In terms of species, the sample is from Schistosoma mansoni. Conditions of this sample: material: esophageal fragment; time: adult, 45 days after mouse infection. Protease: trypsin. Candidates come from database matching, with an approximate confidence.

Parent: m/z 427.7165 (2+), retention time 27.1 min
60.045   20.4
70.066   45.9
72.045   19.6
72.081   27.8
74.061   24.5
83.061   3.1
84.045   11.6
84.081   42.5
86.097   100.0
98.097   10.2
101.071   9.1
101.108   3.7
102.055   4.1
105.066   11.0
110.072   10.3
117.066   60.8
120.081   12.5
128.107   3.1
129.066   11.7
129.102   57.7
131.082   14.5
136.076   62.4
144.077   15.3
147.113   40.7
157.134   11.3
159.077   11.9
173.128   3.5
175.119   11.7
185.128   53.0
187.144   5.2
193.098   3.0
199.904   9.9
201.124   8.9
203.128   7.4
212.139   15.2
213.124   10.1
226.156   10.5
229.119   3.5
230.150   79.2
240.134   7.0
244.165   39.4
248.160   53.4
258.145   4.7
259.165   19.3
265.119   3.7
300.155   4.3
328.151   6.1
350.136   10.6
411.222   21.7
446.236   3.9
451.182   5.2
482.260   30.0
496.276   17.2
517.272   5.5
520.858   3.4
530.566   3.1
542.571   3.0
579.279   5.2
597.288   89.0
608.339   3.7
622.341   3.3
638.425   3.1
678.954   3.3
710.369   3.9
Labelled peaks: 147.113: y_1 +K | 248.160: y_2 +T | 411.222: y_3 +Y | 482.260: y_4 +A | 597.288: y_5 +D | 710.369: y_6 +L | 258.145: b_2 +[+57.0215]-SL | 129.102: y_1-18 | 579.279: y_5-18 | 240.134: b_2-18 | 117.066: a_1 | 230.150: a_2 | 201.124: internal-LD-28 | 229.119: internal-LD | 265.119: internal-YT | 300.155: internal-LDA | 350.136: internal-DAY | 451.182: internal-DAYT | 60.045: imm. S | 74.061: imm. T | 84.081: imm. K-17 | 86.097: imm. L/I | 101.108: imm. K | 136.076: imm. Y
Sequence: [+57.0215]-SLDAYTK
Confidence in the match: strong
Modified residues: carbamidomethylation on the N-terminus; Calculated monoisotopic mass: 853.4181 Da; Precursor error: +0.3 ppm; Explained intensity: 61%; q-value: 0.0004; Residues whose order the peaks leave open: none